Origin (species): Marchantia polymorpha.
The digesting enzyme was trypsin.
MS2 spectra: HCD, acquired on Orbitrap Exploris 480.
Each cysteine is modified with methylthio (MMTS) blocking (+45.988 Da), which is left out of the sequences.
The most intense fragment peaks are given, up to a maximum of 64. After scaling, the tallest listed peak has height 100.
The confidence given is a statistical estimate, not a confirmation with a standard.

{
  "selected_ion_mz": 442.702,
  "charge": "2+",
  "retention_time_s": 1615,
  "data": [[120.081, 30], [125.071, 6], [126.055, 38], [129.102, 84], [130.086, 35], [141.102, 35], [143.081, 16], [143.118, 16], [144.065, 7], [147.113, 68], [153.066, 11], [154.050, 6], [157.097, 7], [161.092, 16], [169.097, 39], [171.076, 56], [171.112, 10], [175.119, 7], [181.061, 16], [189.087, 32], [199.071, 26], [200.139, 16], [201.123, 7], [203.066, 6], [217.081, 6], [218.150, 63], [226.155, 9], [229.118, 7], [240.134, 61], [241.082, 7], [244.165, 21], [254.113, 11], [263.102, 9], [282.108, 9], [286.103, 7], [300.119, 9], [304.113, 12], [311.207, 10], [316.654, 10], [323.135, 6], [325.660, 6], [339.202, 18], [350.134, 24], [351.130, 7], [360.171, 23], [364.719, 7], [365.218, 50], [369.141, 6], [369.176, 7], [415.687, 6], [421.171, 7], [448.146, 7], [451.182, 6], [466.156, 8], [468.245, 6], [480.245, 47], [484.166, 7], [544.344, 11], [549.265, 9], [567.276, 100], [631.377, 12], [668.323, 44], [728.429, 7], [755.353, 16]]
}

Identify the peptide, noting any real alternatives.
1. ESTSDFAK (confident, 99%)

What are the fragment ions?
567.276 y5+ | 129.102 y1-H2O+ | 147.113 y1+ | 218.150 y2+ | 365.218 y3+ | 480.245 y4+ | 668.323 y6+ | 130.086 y1-NH3+ | 189.087 a2+ | 120.081 Imm-F | 199.071 b2-H2O+ | 350.134 int(SDF) | 200.139 y2-H2O+ | 755.353 y7+ | 304.113 int(TSD) | 263.102 int(DF) | 549.265 y5-H2O+ | 300.119 b3-H2O+ | 201.123 y2-NH3+ | 369.176 y7-H2O++ | 286.103 int(TSD-H2O) | 421.171 int(SDFA) | 451.182 int(TSDF) | 217.081 b2+ | 203.066 int(SD) | 325.660 y6-H2O++

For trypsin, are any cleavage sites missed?
No.

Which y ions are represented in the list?
y1, y2, y3, y4, y5, y6 and y7.

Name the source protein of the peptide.
Endoplasmin homolog (AXG93_4324s1130, A0A176VZX9), residues 37 to 44.

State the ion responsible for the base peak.
The ion y5+ accounts for m/z 567.276: the last 5 residues (SDFAK), charge 1+.